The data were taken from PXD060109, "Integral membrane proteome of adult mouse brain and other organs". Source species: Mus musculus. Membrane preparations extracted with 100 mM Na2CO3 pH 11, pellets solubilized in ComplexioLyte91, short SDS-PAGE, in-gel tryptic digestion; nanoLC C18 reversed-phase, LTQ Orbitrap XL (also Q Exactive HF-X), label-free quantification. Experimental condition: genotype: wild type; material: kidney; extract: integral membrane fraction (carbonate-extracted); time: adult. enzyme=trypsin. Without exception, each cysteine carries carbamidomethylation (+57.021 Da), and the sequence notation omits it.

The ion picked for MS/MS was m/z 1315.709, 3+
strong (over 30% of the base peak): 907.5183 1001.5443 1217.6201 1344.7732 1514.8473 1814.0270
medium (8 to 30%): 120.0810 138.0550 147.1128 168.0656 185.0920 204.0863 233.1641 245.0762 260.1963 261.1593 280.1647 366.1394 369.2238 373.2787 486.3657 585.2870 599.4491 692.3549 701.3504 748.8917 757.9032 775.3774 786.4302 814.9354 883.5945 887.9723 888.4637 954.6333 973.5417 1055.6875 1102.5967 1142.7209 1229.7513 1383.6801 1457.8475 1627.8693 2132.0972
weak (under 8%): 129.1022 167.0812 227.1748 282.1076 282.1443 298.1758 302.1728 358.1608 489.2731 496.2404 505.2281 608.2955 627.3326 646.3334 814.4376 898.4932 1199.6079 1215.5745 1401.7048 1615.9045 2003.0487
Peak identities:
- 147.1128: y1 +K
- 260.1963: y2 +L
- 373.2787: y3 +L
- 486.3657: y4 +L
- 599.4491: y5 +L
- 883.5945: y8 +NAV
- 954.6333: y9 +A
- 1055.6875: y10 +T
- 1142.7209: y11 +S
- 1229.7513: y12 +S
- 1344.7732: y13 +D
- 1457.8475: y14 +L
- 1814.0270: y18
- 907.5183: y18^2
- 646.3334: b6
- 775.3774: b7 +E
- 888.4637: b8 +L
- 1001.5443: b9 +I
- 1102.5967: b10 +T
- 1217.6201: b11 +D
- 1401.7048: b13 +PS
- 701.3504: b13^2
- 757.9032: b14^2 +I
- 1627.8693: b15 +L
- 814.4376: b15^2
- 887.9723: b16^2 +F
- 2003.0487: b18 +LD
- 2132.0972: b19 +E
- 129.1022: y1-H2O
- 1199.6079: b11-H2O
- 1383.6801: b13-H2O
- 692.3549: b13-H2O^2
- 748.8917: b14-H2O^2
- 167.0812: internal-PS-H2O
- 185.0920: internal-PS
- 227.1748: internal-LI
- 233.1641: internal-LF-CO
- 245.0762: internal-DE
- 261.1593: internal-LF
- 280.1647: internal-PSI-H2O
- 298.1758: internal-PSI
- 302.1728: internal-TSI
- 358.1608: internal-LDE
- 489.2731: internal-LFLD
- 505.2281: internal-FLDE
- 585.2870: internal-PTTGLD
- 120.0810: immonium F
- 814.9354: b15^2 13C
Possible identities: {"RTSIGMELITDPSILFLDEPTTGLDSSTANAVLLLLK": 0.99}
PTMs: none
Chemical formula: C175H294N42O58S
Theoretical neutral mass: 3944.1068 Da
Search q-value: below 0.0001
Protein: Broad substrate specificity ATP-binding cassette transporter ABCG2 (Abcg2, Q7TMS5)
Order not fixed by the main ion series: R1-M6, P12-S13, L17-D18, P20-G23, N30-V32